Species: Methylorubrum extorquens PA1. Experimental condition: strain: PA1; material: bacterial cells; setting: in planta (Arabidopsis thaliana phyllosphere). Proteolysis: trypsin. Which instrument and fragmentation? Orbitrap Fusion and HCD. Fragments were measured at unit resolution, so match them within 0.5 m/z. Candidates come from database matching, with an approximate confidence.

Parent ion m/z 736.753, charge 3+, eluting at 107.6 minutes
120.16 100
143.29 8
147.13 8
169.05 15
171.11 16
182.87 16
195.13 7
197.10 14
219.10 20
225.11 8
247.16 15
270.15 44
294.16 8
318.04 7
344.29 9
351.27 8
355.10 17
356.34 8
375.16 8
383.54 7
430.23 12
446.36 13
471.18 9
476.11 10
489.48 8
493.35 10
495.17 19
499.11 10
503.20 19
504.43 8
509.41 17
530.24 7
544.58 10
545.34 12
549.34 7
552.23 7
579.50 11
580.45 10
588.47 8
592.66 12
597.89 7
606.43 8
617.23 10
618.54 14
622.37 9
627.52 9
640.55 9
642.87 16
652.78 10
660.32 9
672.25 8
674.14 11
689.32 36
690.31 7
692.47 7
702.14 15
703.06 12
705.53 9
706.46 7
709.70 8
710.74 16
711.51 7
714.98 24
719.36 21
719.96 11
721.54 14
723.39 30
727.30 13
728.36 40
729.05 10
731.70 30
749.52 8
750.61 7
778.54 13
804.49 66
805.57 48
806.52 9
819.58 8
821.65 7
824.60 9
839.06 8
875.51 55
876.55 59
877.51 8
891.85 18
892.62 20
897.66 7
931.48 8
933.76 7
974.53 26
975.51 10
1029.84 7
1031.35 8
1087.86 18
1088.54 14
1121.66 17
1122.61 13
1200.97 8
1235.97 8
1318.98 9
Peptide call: IGVIPVIGAAPVFVAN(+0.98)GEGWLK
ID confidence: confident, 98%
Not ruled out: none
PTMs: deamidation on N16
Elemental formula: C106H166N24O27
Bond coverage: 15 of 21
Measured neutral mass: 2207.237 Da
Order not fixed by the main ion series: I1-G2, P5-V6, A9-P11, G17-E18, W20-L21
Assigned peaks:
immonium F	120.16
a2	143.29
y1	147.13
b2	171.11
b3	270.15
b4	383.54
y3	446.36
b11++	495.17
y4	503.20
b12++	544.58
b6	579.50
y6	689.32
y6 isotope	690.31
b7	692.47
a8 or y14-H2O++	721.54
b8	749.52
y7	804.49
y8	875.51
y9	974.53
y9 isotope	975.51
b12	1087.86
y10	1121.66
y10 isotope	1122.61